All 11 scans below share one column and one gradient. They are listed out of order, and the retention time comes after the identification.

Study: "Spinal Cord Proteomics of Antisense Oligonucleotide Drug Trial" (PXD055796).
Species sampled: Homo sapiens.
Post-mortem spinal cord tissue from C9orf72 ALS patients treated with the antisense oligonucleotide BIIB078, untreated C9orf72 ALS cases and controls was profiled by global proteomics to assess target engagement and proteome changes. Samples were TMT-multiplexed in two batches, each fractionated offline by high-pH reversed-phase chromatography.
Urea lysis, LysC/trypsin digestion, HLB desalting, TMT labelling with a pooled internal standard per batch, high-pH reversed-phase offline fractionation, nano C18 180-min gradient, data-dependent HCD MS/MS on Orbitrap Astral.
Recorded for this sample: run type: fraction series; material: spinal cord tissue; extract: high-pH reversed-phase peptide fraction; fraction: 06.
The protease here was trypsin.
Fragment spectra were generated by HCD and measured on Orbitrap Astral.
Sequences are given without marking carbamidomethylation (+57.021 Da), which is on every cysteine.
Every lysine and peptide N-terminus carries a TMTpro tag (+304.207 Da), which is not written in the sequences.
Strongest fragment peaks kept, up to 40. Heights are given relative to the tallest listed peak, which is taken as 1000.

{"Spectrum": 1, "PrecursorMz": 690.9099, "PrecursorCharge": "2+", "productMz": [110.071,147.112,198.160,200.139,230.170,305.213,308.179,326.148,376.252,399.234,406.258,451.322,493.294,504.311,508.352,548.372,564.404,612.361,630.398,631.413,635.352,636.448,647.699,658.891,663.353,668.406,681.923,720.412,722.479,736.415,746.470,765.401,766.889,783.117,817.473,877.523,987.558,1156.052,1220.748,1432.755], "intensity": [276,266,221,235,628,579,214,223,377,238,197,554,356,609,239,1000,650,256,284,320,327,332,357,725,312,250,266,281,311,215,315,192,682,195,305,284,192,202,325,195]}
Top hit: AQMPTPK - 0.98
Annotation: y1+ +K (451.322), y2+ +P (548.372), y4+ +PT (746.470), y5+ +M (877.523), b1+ +A (376.252), b2+ +Q (504.311), b3+ +M (635.352), y3-H2O+ (631.413), y6-H2O+ (987.558), tag ion (305.213)
Elution time: 3.4 minutes

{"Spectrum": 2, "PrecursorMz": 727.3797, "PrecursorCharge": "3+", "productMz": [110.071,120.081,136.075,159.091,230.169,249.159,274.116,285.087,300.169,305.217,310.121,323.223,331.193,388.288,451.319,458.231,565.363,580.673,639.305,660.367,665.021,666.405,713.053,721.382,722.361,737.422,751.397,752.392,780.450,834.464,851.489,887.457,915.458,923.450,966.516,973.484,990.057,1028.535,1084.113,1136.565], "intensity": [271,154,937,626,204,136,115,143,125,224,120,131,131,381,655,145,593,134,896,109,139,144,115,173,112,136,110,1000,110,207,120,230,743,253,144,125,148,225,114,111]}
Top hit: SSCIYLWDANTNK - 0.99
Annotation: y1+ +K (451.319), y2+ +N (565.363), y3+ +T (666.405), y4+ +N (780.450), y5+ +A (851.489), y6+ +D (966.516), b3+ +SSC (639.305), b4+ +I (752.392), b5+ +Y (915.458), b6+ +L (1028.535), y5-NH3+ (834.464), a5+ (887.457), precursor-H2O+++ (721.382), int. LW (300.169), immonium Y (136.075), immonium W (159.091)
Elution time: 8.7 minutes

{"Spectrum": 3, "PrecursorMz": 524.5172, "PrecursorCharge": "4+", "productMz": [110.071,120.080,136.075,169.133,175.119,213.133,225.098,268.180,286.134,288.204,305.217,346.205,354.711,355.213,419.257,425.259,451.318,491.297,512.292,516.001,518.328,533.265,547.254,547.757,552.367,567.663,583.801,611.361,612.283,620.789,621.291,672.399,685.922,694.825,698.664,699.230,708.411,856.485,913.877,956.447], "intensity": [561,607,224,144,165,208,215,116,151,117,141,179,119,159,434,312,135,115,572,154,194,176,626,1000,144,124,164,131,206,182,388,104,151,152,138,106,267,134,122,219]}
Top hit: NVCYDHFFPVSHIR - 0.99
Annotation: y1+ +R (175.119), y2+ +I (288.204), y3+ +H (425.259), y3++ (213.133), y4+ +S (512.292), y5+ +V (611.361), y6+ +P (708.411), y6++ (354.711), b1+ +N (419.257), b2+ +V (518.328), b5+ +CYD (956.447), b6++ +H (547.254), b7++ +F (620.789), b7-NH3++ (612.283), int. SH (225.098), immonium H (110.071), immonium F (120.080), immonium Y (136.075)
Elution time: 6.2 minutes

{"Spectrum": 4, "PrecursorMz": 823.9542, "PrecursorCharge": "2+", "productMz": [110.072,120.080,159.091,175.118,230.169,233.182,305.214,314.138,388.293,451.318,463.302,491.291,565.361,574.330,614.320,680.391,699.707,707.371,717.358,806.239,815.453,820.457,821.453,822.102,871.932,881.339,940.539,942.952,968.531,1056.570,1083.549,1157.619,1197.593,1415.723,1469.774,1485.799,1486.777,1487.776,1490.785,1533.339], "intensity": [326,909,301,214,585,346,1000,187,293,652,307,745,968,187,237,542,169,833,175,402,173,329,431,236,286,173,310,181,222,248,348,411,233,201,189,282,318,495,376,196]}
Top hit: WTDLFDNK - 0.99
Annotation: y1+ +K (451.318), y2+ +N (565.361), y3+ +D (680.391), y5+ +LF (940.539), b1+ +W (491.291), b3+ +TD (707.371), b4+ +L (820.457), b2-H2O+ (574.330), a1+ (463.302), immonium F (120.080), immonium W (159.091), tag ion (305.214)
Elution time: 11.2 minutes

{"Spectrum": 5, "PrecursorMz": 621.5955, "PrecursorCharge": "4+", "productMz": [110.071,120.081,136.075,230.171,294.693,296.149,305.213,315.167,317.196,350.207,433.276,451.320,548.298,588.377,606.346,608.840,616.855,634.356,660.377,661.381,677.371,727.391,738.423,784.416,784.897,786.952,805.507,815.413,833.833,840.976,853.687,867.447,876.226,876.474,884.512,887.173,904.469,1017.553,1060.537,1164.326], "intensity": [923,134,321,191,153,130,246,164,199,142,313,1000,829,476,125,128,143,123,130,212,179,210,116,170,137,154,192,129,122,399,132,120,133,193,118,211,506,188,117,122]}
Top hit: QDIENILHWNVTQHK - 0.99
Annotation: y1+ +K (451.320), y2+ +H (588.377), y2++ (294.693), y7++ (608.840), y8++ +H (677.371), b1+ +Q (433.276), b2+ +D (548.298), b3+ +I (661.381), b5+ +EN (904.469), b6+ +I (1017.553), b8++ +LH (634.356), b9++ +W (727.391), b10++ +N (784.416), y3-NH3++ (350.207), a5+ (876.474), int. NVT (315.167), immonium H (110.071), tag ion (305.213)
Elution time: 9.2 minutes

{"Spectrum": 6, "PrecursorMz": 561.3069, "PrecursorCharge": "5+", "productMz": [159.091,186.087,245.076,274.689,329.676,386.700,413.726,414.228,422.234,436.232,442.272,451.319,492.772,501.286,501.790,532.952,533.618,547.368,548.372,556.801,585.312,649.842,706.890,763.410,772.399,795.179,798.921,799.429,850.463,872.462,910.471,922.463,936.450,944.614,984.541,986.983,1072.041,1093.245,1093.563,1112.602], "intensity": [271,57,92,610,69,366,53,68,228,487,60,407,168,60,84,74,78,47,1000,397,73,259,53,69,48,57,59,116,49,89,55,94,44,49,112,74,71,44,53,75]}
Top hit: HTDNVIQWLNAMDEIGLPK - 0.99
Annotation: y1+ +K (451.319), y2+ +P (548.372), y2++ (274.689), b1+ +H (442.272), b3++ +TD (329.676), b4+ +N (772.399), b4++ (386.700), b5++ +V (436.232), b6+ +I (984.541), b6++ (492.772), b7+ +Q (1112.602), b7++ (556.801), b8++ +W (649.842), b10++ +LN (763.410), b11++ +A (798.921), int. NA (186.087), int. DE (245.076), immonium W (159.091)
Elution time: 14.8 minutes

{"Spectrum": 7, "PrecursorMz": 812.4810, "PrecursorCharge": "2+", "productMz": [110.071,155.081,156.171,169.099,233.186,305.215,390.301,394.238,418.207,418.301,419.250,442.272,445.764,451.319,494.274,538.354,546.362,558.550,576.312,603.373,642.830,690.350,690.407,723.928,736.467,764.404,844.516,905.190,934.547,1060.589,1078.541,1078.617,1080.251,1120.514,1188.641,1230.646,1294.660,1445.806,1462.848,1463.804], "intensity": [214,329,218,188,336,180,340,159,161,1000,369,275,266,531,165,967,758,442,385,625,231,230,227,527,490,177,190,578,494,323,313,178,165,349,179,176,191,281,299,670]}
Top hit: LQGSPTPTSK - 0.99
Annotation: y1+ +K (451.319), y2+ +S (538.354), y5++ +TPT (419.250), y6+ +P (934.547), y8+ +GS (1078.617), b1+ +L (418.301), b2+ +Q (546.362), b3+ +G (603.373), b4+ +S (690.407), y8-H2O+ (1060.589), y9-H2O+ (1188.641), a1+ (390.301), tag ion (305.215)
Elution time: 3.1 minutes

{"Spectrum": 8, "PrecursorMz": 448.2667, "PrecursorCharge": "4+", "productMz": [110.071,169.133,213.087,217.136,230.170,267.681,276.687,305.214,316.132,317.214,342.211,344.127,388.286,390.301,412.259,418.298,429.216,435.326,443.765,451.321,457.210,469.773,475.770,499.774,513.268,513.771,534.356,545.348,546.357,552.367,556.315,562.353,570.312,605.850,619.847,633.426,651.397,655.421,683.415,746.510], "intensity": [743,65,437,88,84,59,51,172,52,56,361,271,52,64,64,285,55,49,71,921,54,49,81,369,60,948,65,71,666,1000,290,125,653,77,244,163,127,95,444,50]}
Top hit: LQHPDMLVTK - 0.99
Annotation: y1+ +K (451.321), y2+ +T (552.367), y2++ (276.687), b1+ +L (418.298), b2+ +Q (546.357), b3+ +H (683.415), b3++ (342.211), b6++ +PDM (513.771), b7++ +L (570.312), b8++ +V (619.847), y2-H2O+ (534.356), y2-H2O++ (267.681), y3-H2O+ (633.426), y3-H2O++ (317.214), y4-H2O+ (746.510), a1+ (390.301), a3+ (655.421), precursor-H2O++++ (443.765), int. PD (213.087), int. PDM (344.127), int. PDML (457.210), immonium H (110.071), tag ion (305.214)
Elution time: 5.6 minutes

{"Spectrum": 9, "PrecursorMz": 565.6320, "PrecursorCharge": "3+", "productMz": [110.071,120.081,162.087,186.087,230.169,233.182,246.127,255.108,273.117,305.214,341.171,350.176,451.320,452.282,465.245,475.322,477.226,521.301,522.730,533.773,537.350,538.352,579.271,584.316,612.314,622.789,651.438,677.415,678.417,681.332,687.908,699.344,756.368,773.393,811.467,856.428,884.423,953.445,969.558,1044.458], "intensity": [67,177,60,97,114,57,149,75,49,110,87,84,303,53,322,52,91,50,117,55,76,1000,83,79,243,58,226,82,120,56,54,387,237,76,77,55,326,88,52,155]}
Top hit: CFSGQCISK - 0.99
Annotation: y1+ +K (451.320), y2+ +S (538.352), y3+ +I (651.438), y4+ +C (811.467), b1+ +C (465.245), b2+ +F (612.314), b3+ +S (699.344), b4+ +G (756.368), b5+ +Q (884.423), b6+ +C (1044.458), b3-H2O+ (681.332), a2+ (584.316), a5+ (856.428), int. GQ (186.087), int. SGQ-H2O (255.108), int. SGQ (273.117), immonium F (120.081), tag ion (305.214)
Elution time: 4.0 minutes

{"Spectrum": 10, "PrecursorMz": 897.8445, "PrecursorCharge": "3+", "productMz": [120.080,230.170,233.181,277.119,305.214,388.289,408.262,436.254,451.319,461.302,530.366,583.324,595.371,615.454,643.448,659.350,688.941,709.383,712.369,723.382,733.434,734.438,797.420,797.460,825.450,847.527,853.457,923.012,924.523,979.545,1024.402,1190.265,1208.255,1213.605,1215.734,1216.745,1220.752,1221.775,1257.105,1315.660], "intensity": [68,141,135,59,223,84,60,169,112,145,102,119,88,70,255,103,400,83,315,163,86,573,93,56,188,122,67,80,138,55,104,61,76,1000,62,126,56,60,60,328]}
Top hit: MFEIVFEDPKIPGEK - 0.99
Annotation: y1+ +K (451.319), y4+ +PGE (734.438), y5+ +I (847.527), y7++ +PK (688.941), b1+ +M (436.254), b2+ +F (583.324), b3+ +E (712.369), b4+ +I (825.450), b5+ +V (924.523), b8+ +FED (1315.660), b10++ +PK (923.012), b11++ +I (979.545), a1+ (408.262), a4+ (797.460), int. FE (277.119), int. PK (530.366), int. PKI (643.448), immonium F (120.080), tag ion (305.214)
Elution time: 13.6 minutes

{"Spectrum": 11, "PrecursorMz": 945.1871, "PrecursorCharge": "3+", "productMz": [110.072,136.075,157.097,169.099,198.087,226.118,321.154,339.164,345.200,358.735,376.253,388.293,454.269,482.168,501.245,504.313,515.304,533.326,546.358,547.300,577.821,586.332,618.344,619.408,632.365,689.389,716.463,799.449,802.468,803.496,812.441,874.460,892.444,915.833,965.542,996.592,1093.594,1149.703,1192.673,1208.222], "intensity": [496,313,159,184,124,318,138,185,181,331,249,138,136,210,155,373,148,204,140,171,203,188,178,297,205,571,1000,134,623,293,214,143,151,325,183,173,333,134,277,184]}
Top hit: AQQGLYQVPGPSPQFQSPPAK - 0.99
Annotation: y3+ +PAK (619.408), y4+ +P (716.463), y4++ (358.735), y5+ +S (803.496), b1+ +A (376.253), b2+ +Q (504.313), b3+ +Q (632.365), b4+ +G (689.389), b5+ +L (802.468), b6+ +Y (965.542), b7+ +Q (1093.594), b8+ +V (1192.673), y13-H2O++ (812.441), int. PQ (226.118), int. PGPS (339.164), int. PQFQ (501.245), immonium Y (136.075)
Elution time: 8.4 minutes